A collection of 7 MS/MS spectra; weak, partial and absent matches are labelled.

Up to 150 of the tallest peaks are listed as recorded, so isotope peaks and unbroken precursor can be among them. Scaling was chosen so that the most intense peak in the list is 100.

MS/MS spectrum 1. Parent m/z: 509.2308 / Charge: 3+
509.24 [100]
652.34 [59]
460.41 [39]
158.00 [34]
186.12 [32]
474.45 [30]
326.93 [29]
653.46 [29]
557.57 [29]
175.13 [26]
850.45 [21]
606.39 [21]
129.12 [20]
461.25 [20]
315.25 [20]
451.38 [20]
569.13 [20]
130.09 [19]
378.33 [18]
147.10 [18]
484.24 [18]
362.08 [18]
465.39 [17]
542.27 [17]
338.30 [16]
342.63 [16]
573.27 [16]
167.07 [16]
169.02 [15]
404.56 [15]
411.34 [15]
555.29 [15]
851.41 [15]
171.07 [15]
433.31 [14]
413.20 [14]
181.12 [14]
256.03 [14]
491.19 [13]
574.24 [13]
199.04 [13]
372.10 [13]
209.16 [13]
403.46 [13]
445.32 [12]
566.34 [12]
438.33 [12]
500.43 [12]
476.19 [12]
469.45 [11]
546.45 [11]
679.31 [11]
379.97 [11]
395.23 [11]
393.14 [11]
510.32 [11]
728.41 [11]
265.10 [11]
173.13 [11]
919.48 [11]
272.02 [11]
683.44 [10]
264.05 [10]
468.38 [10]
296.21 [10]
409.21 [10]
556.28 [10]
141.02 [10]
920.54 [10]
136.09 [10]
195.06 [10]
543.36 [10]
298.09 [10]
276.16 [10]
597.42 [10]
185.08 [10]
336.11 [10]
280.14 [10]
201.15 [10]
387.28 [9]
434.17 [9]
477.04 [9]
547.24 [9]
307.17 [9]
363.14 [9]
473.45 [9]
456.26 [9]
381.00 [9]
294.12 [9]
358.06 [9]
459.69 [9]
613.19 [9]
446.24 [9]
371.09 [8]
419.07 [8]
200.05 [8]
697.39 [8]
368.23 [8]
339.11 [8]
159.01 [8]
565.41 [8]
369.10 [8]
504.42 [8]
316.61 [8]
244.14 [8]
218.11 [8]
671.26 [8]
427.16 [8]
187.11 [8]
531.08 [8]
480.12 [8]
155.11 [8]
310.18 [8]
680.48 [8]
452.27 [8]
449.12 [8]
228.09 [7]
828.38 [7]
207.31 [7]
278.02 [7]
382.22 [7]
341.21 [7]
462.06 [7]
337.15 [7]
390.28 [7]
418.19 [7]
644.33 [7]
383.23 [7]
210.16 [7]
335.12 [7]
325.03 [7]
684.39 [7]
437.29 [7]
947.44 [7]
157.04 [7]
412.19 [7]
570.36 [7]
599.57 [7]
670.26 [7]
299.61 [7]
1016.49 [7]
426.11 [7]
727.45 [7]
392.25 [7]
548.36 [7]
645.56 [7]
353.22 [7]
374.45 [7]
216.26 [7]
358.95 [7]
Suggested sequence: NAEPPS[Phospho]PTPAAHTR
ID confidence: 80%
Lower-ranked matches: NAEPPSPT[Phospho]PAAHTR - 15%
Organism: Mus musculus
Annotated peaks, taking the likeliest candidate:
175.13  y1
276.16  y2
413.20  y3
484.24  y4
555.29  y5
652.34  y6
326.93  y6^2+
850.45  y8
606.39  y11^2+
186.12  b2
315.25  b3
387.28  b7^2+
460.41  y9-H3PO4^2+
169.02  b2-NH3
298.09  b3-NH3
491.19  b5-H2O
378.33  b7-H2O^2+
158.00  a2 or b3^2+
395.23  y3-H2O or b4-NH3
653.46  y6 M+1
851.41  y8 M+1

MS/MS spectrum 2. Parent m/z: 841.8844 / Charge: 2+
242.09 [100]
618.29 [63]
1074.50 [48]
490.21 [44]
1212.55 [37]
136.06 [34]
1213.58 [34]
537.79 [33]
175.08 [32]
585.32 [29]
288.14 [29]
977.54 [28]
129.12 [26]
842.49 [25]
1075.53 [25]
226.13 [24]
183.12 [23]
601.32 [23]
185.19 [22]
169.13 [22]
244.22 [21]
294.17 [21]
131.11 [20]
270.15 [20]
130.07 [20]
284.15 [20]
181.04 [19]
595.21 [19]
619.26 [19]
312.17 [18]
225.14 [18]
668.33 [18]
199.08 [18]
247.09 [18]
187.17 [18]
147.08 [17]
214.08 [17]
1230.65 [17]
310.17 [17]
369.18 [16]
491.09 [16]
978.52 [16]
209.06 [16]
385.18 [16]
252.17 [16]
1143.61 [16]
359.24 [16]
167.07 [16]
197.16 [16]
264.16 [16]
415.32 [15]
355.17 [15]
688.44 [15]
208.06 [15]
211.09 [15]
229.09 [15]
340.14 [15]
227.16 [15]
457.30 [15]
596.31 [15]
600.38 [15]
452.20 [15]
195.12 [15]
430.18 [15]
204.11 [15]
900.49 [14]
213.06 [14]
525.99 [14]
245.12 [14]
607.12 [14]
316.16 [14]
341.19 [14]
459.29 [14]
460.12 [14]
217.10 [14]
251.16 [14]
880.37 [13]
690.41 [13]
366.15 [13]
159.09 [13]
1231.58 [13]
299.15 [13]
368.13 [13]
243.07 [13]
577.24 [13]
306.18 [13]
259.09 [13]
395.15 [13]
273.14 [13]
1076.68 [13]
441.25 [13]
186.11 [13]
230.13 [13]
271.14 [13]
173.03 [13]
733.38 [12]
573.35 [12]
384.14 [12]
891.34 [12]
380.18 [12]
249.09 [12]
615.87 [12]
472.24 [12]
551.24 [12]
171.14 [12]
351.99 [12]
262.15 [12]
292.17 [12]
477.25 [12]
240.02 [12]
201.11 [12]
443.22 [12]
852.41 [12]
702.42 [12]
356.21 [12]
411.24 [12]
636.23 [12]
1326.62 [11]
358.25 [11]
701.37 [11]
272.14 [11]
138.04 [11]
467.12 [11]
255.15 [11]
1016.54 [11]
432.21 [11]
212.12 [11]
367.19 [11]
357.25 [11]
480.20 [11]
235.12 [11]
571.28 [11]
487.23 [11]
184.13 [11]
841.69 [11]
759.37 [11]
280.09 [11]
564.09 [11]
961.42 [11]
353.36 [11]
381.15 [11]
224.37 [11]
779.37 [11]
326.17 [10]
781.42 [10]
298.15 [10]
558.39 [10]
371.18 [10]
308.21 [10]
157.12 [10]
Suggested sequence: LQISS[Phospho]PPFDQPMSR
ID confidence: 80%
Lower-ranked matches: LQIS[Phospho]SPPFDQPMSR - 15%
Organism: Mus musculus
Annotated peaks, taking the likeliest candidate:
175.08  y1
262.15  y2
490.21  y4
618.29  y5
733.38  y6
880.37  y7
1074.50  y9
537.79  y9^2+
242.09  b2
355.17  b3
157.12  y1-H2O
472.24  y4-H2O
225.14  b2-NH3
852.41  b8-H3PO4
214.08  a2
491.09  y4 M+1
619.26  y5 M+1
1075.53  y9 M+1

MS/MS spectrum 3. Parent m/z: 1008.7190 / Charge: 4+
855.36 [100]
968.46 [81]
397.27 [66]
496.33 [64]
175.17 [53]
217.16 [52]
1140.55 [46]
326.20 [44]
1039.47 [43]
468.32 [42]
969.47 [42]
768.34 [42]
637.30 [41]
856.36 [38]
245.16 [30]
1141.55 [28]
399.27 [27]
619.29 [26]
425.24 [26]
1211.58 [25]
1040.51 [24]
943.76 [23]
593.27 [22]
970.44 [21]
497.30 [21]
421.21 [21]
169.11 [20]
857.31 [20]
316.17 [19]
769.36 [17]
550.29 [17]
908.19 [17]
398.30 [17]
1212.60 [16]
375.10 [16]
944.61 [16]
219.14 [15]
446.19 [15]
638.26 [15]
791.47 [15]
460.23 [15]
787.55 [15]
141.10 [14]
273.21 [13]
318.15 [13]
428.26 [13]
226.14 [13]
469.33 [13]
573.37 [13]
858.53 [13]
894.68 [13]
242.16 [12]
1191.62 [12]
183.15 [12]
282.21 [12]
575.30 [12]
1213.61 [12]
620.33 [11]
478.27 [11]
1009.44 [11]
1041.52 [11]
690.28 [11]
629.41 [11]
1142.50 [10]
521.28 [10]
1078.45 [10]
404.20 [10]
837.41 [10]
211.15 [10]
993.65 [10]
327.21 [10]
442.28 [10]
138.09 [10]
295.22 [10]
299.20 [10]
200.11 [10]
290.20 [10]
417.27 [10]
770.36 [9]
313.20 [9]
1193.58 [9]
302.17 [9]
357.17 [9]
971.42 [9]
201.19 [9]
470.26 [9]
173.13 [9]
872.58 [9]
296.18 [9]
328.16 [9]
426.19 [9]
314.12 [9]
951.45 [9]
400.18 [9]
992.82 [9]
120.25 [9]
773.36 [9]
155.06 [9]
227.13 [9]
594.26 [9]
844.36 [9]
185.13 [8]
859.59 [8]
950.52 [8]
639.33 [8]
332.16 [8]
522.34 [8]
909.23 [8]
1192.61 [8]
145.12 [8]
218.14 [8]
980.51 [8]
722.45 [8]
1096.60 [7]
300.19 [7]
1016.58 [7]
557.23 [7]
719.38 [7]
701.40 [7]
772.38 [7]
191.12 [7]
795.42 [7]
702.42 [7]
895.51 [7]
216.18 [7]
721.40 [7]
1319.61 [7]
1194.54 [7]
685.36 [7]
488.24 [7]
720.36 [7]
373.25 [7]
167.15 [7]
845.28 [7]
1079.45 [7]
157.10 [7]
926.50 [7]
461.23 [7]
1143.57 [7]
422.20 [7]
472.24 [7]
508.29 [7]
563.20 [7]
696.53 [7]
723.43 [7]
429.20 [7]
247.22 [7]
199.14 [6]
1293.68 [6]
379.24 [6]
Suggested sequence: APLDVPES[Phospho]PKPFSQIQAVFAGSDDPFATALSMSEMDR
ID confidence: 90%
Lower-ranked matches: APLDVPESPKPFS[Phospho]QIQAVFAGSDDPFATALSMSEMDR - 10%
Elemental formula: C174H268N43O61PS2
Precursor mass error: +2.5 ppm
Bonds covered: 18 of 36
Organism: Mus musculus
Annotated peaks, taking the likeliest candidate:
175.17  y1
290.20  y2
421.21  y3
211.15  y3^2+
550.29  y4
637.30  y5
768.34  y6
855.36  y7
428.26  y7^2+
968.46  y8
1039.47  y9
1140.55  y10
169.11  b2
282.21  b3
397.27  b4
496.33  b5
593.27  b6
722.45  b7
787.55  b14^2+
908.19  b16^2+
157.10  y1-H2O
273.21  y2-NH3
404.20  y3-NH3
619.29  y5-H2O
379.24  b4-H2O
478.27  b5-H2O
791.47  b8-H3PO4
1016.58  b10-H3PO4
1096.60  b10-H2O
894.68  b17-H3PO4^2+
141.10  a2
468.32  a5
1193.58  b11-H2O or y11-H2O
1211.58  y11 or b11
120.25  imm. F
398.30  b4 M+1
422.20  y3 M+1
497.30  b5 M+1
594.26  b6 M+1
620.33  y5-H2O M+1
638.26  y5 M+1
769.36  y6 M+1
856.36  y7 M+1
969.47  y8 M+1
1040.51  y9 M+1
1141.55  y10 M+1

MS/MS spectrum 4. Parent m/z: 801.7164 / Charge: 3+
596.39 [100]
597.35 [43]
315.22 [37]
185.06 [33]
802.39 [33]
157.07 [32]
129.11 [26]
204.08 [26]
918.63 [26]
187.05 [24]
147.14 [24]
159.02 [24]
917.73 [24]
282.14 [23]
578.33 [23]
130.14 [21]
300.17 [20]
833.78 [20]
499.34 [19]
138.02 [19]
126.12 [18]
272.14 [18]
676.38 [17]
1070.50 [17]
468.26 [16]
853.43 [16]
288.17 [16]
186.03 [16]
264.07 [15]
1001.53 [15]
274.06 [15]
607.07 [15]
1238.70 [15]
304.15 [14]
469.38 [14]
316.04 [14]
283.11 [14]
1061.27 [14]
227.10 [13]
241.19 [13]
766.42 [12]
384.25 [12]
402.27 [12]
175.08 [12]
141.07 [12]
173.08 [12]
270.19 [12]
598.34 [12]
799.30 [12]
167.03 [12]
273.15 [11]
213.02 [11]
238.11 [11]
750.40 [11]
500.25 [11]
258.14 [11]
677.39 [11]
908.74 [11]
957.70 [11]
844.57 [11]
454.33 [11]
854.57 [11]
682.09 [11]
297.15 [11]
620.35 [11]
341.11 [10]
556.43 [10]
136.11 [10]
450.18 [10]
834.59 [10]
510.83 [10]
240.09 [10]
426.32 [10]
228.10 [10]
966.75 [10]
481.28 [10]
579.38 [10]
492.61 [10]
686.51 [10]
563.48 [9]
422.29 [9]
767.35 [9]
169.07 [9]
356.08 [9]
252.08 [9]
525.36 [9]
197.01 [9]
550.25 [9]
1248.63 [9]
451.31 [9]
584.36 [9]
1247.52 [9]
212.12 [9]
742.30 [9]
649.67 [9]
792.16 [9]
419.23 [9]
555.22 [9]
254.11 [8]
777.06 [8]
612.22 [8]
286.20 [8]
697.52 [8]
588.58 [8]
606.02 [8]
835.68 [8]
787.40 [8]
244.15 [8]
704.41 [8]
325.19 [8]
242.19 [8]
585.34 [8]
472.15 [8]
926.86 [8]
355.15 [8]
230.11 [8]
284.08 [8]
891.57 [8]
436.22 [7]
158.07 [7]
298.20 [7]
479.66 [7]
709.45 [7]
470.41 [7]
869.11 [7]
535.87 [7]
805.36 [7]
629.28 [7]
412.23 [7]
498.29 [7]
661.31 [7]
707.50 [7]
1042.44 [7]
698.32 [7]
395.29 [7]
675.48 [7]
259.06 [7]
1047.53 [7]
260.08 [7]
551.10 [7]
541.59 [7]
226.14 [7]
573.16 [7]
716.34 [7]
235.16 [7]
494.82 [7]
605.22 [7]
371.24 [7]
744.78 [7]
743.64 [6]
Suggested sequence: LATGEPAS[Phospho]PHDSLGHSGLPPSPAK
ID confidence: 85%
Lower-ranked matches: LAT[Phospho]GEPASPHDSLGHSGLPPSPAK - 10%
Elemental formula: C101H160N29O37P
Precursor mass error: +0.3 ppm
Bonds covered: 14 of 23
Organism: Mus musculus
Annotated peaks, taking the likeliest candidate:
147.14  y1
315.22  y3
402.27  y4
499.34  y5
596.39  y6
766.42  y8
853.43  y9
1047.53  y11
682.09  y14^2+
750.40  y15^2+
966.75  y19^2+
185.06  b2
286.20  b3
707.50  b14^2+
1001.53  b20^2+
129.11  y1-H2O
481.28  y5-H2O
578.33  y6-H2O
869.11  y18-H3PO4^2+
325.19  b4-H2O
573.16  b12-H3PO4^2+
157.07  a2
597.35  y6 M+1
854.57  y9 M+1

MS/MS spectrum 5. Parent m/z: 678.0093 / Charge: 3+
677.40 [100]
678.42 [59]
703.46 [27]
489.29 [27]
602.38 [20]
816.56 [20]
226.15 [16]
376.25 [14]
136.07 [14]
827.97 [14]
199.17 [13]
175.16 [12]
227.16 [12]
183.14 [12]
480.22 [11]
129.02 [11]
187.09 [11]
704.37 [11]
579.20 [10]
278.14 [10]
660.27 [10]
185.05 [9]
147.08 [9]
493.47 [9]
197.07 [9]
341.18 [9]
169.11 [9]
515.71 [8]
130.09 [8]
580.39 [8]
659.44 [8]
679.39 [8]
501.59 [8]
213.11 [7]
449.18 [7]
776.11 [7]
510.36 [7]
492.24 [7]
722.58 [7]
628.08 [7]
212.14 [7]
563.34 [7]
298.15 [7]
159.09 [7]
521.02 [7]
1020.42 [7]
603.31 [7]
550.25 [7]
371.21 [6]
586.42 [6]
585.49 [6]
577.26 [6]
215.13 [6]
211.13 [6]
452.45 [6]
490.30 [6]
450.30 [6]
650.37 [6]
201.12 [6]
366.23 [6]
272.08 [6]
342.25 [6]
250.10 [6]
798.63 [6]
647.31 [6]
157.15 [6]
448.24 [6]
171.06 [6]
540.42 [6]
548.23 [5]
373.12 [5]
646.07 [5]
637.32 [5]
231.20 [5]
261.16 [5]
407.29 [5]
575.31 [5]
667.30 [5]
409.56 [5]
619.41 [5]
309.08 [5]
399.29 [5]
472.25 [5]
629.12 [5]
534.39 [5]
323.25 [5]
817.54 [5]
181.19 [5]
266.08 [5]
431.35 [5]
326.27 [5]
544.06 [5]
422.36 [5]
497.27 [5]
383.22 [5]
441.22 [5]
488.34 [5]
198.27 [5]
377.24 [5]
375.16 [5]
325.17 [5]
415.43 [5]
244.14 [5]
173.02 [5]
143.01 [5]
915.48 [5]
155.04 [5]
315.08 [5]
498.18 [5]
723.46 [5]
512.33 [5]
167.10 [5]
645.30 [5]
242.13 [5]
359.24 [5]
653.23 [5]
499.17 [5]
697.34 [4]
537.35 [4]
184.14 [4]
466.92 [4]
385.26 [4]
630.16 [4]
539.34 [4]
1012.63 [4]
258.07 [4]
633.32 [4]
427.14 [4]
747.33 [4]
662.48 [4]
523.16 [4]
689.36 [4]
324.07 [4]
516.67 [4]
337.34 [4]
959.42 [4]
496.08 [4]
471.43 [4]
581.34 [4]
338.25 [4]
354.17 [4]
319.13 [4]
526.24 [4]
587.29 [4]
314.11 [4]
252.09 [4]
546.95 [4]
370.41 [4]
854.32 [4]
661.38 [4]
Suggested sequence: unknown

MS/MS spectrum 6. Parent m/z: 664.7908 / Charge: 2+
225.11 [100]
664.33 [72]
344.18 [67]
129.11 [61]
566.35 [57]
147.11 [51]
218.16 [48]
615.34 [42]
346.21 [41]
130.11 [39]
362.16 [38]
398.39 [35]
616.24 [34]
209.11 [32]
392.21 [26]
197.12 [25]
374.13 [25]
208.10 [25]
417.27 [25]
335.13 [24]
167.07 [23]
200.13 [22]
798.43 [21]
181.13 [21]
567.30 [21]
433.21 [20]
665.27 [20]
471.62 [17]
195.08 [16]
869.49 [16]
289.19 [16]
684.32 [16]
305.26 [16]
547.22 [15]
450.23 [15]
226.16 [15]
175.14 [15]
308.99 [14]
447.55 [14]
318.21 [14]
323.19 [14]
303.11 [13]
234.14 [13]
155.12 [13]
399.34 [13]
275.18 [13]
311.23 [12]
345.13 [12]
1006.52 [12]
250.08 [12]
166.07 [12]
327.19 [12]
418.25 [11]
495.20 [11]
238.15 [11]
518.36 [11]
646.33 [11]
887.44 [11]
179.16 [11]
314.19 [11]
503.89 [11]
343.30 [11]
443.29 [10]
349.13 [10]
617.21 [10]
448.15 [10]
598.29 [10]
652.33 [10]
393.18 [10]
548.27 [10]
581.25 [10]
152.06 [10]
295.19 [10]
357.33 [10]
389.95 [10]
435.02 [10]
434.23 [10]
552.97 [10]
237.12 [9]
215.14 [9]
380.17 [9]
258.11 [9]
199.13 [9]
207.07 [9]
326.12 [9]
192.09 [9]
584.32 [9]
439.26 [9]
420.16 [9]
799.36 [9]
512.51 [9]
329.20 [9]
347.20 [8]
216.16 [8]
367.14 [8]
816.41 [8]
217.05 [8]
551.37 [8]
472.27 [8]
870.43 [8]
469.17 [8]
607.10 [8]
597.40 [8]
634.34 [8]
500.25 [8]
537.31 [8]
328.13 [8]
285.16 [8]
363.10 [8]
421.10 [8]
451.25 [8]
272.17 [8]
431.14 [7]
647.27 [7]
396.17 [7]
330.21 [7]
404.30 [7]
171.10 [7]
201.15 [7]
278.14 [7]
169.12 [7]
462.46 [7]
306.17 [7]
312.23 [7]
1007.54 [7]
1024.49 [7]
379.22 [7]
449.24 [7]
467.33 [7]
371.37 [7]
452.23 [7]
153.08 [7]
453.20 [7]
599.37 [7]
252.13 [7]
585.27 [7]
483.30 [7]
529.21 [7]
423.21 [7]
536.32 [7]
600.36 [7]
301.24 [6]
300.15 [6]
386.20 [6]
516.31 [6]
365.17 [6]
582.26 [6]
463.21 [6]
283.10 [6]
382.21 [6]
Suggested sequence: SHHANS[Phospho]PTAGAAK
ID confidence: 99%
Elemental formula: C51H82N19O21P
Precursor mass error: +0.0 ppm
Bonds covered: 11 of 12
Organism: Mus musculus
Annotated peaks:
147.11  y1
218.16  y2
289.19  y3
346.21  y4
417.27  y5
518.36  y6
615.34  y7
225.11  b2
362.16  b3
433.21  b4
547.22  b5
129.11  y1-H2O
200.13  y2-H2O
272.17  y3-NH3
329.20  y4-NH3
500.25  y6-H2O
598.29  y7-NH3
684.32  y8-H3PO4
798.43  y9-H3PO4
869.49  y10-H3PO4
1006.52  y11-H3PO4
207.07  b2-H2O
344.18  b3-H2O
529.21  b5-H2O
197.12  a2
363.10  b3 M+1
799.36  y9-H3PO4 M+1
870.43  y10-H3PO4 M+1
1007.54  y11-H3PO4 M+1

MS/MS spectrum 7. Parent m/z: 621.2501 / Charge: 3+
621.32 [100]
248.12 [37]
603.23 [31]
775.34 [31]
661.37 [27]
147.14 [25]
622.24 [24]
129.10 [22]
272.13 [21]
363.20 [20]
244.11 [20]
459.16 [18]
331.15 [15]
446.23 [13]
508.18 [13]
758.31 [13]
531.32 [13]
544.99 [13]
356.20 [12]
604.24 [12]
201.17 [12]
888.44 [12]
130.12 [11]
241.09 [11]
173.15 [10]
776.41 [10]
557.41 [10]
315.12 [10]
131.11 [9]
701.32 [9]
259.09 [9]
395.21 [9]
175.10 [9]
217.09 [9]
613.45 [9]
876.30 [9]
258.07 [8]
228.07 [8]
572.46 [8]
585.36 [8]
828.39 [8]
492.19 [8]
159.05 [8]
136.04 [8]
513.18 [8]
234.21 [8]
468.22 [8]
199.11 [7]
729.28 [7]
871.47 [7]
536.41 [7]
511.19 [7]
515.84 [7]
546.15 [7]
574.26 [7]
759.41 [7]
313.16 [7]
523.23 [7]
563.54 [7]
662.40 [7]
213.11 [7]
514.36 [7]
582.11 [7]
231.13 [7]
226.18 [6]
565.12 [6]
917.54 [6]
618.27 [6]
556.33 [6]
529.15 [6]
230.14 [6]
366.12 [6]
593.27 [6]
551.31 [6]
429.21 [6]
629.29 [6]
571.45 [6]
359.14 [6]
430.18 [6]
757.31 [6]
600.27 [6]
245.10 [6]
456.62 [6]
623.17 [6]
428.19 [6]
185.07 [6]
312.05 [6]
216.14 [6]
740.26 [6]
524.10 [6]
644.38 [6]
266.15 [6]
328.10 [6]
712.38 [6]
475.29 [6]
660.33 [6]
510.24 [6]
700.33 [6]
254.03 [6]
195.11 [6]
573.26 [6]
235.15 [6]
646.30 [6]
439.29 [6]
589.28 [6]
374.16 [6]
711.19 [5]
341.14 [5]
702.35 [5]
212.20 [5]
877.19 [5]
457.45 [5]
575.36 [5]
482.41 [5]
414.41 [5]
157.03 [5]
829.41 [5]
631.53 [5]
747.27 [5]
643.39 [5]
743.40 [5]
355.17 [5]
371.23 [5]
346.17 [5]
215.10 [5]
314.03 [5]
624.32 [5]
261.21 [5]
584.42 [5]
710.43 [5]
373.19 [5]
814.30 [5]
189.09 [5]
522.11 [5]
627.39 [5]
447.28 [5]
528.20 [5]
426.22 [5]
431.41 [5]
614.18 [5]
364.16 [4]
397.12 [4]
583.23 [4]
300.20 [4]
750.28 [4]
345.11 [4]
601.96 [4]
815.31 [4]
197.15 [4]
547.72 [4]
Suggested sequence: SAS[Phospho]SDTSEELNSQDSPK
ID confidence: 30%
Lower-ranked matches: SASS[Phospho]DTSEELNSQDSPK - 30%; SASSDTS[Phospho]EELNSQDSPK - 15%; SASSDT[Phospho]SEELNSQDSPK - 15%
Organism: Mus musculus
Annotated peaks, taking the likeliest candidate:
147.14  y1
244.11  y2
331.15  y3
446.23  y4
574.26  y5
661.37  y6
775.34  y7
888.44  y8
159.05  b2
528.20  b5
129.10  y1-H2O
228.07  b3-H3PO4
618.27  b7-H3PO4
447.28  y4 M+1
662.40  y6 M+1
776.41  y7 M+1

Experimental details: Species of origin: Mus musculus. The peptides were measured on Orbitrap Fusion Lumos. Fragment masses are of low resolution, good to about 0.5 m/z.